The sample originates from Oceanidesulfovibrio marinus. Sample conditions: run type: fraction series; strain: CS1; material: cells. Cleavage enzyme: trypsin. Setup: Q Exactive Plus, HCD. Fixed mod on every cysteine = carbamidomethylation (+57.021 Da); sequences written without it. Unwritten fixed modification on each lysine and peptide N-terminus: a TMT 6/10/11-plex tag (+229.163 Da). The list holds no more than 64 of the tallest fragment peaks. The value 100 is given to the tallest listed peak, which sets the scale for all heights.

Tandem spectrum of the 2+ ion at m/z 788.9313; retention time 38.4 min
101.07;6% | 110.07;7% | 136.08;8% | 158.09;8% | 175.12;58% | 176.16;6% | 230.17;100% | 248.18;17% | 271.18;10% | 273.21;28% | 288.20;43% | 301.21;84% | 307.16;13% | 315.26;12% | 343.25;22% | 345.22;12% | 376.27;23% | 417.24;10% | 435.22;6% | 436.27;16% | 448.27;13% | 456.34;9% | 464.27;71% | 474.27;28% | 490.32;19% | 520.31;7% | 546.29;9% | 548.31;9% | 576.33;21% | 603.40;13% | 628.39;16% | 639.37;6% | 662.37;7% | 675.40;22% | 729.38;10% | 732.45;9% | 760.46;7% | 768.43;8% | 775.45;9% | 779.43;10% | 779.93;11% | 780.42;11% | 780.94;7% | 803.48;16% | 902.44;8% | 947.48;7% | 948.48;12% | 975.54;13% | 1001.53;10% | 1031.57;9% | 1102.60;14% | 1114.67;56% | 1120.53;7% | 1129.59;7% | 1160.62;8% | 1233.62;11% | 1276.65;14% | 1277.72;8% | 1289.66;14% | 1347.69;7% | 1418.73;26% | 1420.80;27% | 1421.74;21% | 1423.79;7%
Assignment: AFQVINEEELR
Conf.: 99%
Also possible: none
Modified residues: only the fixed ones | Bonds covered: 8 of 10 | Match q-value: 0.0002 | From protein: Flagellar motor switch protein FliM (fliM, A0A6P1ZF05) | Order not shown by the fragments: I5-E7
Peak identities:
101.07;6% immonium Q | 110.07;7% none | 136.08;8% none | 158.09;8% y1-NH3 | 175.12;58% y1 | 176.16;6% none | 230.17;100% intact tag | 248.18;17% none | 271.18;10% y2-NH3 | 273.21;28% a1 | 288.20;43% y2 | 301.21;84% b1 | 307.16;13% none | 315.26;12% none | 343.25;22% none | 345.22;12% none | 376.27;23% none | 417.24;10% y3 | 435.22;6% none | 436.27;16% none | 448.27;13% b2 | 456.34;9% none | 464.27;71% none | 474.27;28% none | 490.32;19% none | 520.31;7% none | 546.29;9% y4 | 548.31;9% none | 576.33;21% b3 | 603.40;13% none | 628.39;16% none | 639.37;6% none | 662.37;7% none | 675.40;22% b4 | 729.38;10% none | 732.45;9% none | 760.46;7% none | 768.43;8% none | 775.45;9% none | 779.43;10% none | 779.93;11% prec-H2O++ | 780.42;11% prec-NH3++ | 780.94;7% none | 803.48;16% none | 902.44;8% none | 947.48;7% none | 948.48;12% none | 975.54;13% none | 1001.53;10% y8 | 1031.57;9% b7 | 1102.60;14% none | 1114.67;56% none | 1120.53;7% none | 1129.59;7% y9 | 1160.62;8% b8 | 1233.62;11% none | 1276.65;14% y10 | 1277.72;8% none | 1289.66;14% b9 | 1347.69;7% none | 1418.73;26% none | 1420.80;27% none | 1421.74;21% none | 1423.79;7% none